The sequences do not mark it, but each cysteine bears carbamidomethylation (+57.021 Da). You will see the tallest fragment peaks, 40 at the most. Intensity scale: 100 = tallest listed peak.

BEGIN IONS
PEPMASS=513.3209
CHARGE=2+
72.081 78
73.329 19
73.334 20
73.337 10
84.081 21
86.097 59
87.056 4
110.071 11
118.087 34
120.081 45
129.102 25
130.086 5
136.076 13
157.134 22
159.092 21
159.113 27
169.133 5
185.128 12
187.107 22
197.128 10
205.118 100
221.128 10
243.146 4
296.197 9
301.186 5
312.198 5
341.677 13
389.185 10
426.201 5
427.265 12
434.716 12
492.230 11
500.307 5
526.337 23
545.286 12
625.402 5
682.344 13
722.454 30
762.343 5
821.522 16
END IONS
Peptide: LANKVPVVSV
Chance of being right: 99%
Chemical formula: C47H84N12O13; Intensity explained: 61%; Backbone bonds with an ion: 7 of 9; Cleavage: one end was not made by the enzyme; Stretches of unproven order: L1-A2, N3-K4
Identified fragments:
ion	m/z
V immonium	72.08
K-17 immonium	84.08
L/I immonium	86.10
N immonium	87.06
y1	118.09
a2	157.13
internal VP-28	169.13
b2	185.13
y2-18	187.11
internal VP	197.13
y2	205.12
internal NK	243.15
internal VPV	296.20
b6^2	312.20
b4	427.27
y5	500.31
b5	526.34
b7	722.45
b8	821.52

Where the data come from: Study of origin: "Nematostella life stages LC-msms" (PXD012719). The sample was sourced from Nematostella vectensis. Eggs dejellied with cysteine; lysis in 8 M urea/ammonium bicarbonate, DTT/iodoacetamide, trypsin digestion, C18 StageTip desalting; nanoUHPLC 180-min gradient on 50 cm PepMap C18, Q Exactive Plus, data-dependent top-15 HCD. Protein digestion was performed with trypsin. Where isotope peaks gave a fragment's charge, it was converted to its singly charged m/z.